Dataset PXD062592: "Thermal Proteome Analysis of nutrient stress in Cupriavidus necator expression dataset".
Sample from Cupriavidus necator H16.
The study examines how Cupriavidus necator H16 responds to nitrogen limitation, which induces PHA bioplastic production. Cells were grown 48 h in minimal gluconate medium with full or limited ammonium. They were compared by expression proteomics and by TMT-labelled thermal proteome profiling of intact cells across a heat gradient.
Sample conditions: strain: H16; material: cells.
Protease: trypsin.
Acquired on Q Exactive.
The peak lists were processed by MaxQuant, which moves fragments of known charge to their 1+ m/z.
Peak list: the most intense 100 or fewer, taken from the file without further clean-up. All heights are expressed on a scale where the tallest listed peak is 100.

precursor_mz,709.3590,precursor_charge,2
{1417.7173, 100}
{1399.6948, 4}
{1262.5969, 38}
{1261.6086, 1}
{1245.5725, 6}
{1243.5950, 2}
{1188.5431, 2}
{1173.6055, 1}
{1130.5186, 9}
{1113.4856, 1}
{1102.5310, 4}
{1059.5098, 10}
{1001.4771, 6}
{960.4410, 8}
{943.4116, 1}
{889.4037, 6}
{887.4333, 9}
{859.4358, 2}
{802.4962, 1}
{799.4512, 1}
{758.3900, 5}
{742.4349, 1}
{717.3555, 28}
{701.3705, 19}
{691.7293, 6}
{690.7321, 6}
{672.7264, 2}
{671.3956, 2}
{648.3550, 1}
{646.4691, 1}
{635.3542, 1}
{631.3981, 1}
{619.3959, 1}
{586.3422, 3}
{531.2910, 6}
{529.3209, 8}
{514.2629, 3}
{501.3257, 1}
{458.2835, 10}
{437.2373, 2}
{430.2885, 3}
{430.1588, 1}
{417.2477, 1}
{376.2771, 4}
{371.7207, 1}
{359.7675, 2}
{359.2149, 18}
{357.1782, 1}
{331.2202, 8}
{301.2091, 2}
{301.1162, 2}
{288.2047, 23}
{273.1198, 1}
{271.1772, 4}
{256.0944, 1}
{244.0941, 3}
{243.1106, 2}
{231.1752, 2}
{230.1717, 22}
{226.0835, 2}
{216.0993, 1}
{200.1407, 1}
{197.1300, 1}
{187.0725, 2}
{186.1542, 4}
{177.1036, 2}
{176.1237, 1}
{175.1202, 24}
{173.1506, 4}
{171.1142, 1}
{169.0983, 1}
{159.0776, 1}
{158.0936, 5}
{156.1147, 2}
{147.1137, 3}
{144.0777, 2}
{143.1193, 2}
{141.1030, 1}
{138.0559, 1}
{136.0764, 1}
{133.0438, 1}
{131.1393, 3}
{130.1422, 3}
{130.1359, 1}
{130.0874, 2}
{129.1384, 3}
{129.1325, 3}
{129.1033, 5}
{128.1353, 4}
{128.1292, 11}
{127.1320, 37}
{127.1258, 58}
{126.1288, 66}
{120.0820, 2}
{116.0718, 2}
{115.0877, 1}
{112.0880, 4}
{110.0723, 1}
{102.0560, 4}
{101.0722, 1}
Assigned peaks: 175.12 -> y1 | 288.20 -> y2 | 417.25 -> y3 | 531.29 -> y4 | 717.36 -> y6 | 889.40 -> y8 | 960.44 -> y9 | 1059.51 -> y10 | 359.21 -> b1 | 458.28 -> b2 | 529.32 -> b3 | 586.34 -> b4 | 701.37 -> b5 | 758.39 -> b6 | 887.43 -> b7 | 1001.48 -> b8 | 1130.52 -> b9 | 1243.60 -> b10 | 158.09 -> y1-NH3 | 271.18 -> y2-NH3 | 514.26 -> y4-NH3 | 943.41 -> y9-NH3 | 1113.49 -> b9-NH3 | 331.22 -> a1 | 430.29 -> a2 | 501.33 -> a3 | 859.44 -> a7 | 1102.53 -> a9 | 1417.72 -> prec | 143.12 -> VA-CO internal | 159.08 -> GE-CO internal | 171.11 -> VA internal | 187.07 -> GE internal | 216.10 -> EN-CO internal | 226.08 -> EN-H2O internal | 244.09 -> EN internal | 301.12 -> GEN internal | 357.18 -> NEI internal | 430.16 -> GENE internal | 102.06 -> imm(E) | 112.09 -> imm(R-NH3) | 230.17 -> cleaved tag | 126.13 -> reporter | 127.13 -> reporter | 127.13 -> reporter | 128.13 -> reporter | 128.14 -> reporter | 129.13 -> reporter | 129.14 -> reporter | 130.14 -> reporter | 130.14 -> reporter | 131.14 -> reporter | 176.12 -> y1 isotope | 231.18 -> cleaved tag isotope
Proposed sequence: (tmt)-EVAGDGENEIR, high
Molecular formula: C55[13C]4H97N16[15N]O23
Calculated mass: 1416.7048 Da
Explained intensity: 82%
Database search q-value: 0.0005
Protein match: Glutamate synthase [NADPH] small chain (gltD, Q0K673)
Protein positions: 280-290
Protein's organism: Cupriavidus necator
Residues the ladder does not order: none